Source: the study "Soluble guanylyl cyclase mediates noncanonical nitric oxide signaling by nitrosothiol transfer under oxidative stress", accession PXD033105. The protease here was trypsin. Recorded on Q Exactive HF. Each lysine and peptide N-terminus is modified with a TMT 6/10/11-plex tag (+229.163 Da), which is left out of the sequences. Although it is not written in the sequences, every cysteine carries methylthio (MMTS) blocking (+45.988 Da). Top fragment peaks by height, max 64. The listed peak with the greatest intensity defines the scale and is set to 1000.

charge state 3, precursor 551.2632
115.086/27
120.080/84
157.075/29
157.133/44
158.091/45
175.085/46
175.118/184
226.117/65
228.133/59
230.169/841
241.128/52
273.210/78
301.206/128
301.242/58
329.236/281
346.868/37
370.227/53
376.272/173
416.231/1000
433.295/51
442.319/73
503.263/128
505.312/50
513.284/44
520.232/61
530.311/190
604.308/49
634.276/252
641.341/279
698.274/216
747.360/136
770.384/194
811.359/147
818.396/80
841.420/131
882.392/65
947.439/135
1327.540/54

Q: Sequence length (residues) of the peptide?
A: The peptide is 12 residues long.

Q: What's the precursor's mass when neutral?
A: 1650.768 Da, from (m/z − 1.00728) × 3.

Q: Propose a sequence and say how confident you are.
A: ADPQEAINCLM(ox)R, probability 99%

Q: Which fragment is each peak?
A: 158.091 is y1-17; 175.118 is y1; 226.117 is internal PQ; 228.133 is internal IN; 230.169 is cleaved tag; 273.210 is a1; 301.206 is b1; 416.231 is b2; 513.284 is b3; 520.232 is y4-64; 634.276 is y5-64; 641.341 is b4; 698.274 is y5; 747.360 is y6-64; 770.384 is b5; 811.359 is y6; 818.396 is y7-64; 841.420 is b6; 882.392 is y7; 947.439 is y8-64

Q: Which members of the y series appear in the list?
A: y1, y5, y6 and y7.

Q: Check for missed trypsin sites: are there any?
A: Zero missed sites.

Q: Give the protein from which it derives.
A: Alpha-soluble NSF attachment protein (Napa, Q9DB05, Mus musculus), residues 95 to 106 (shared; other genes: 1).

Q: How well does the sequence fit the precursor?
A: The theoretical m/z is 551.2650, which gives an error of -3.2 ppm.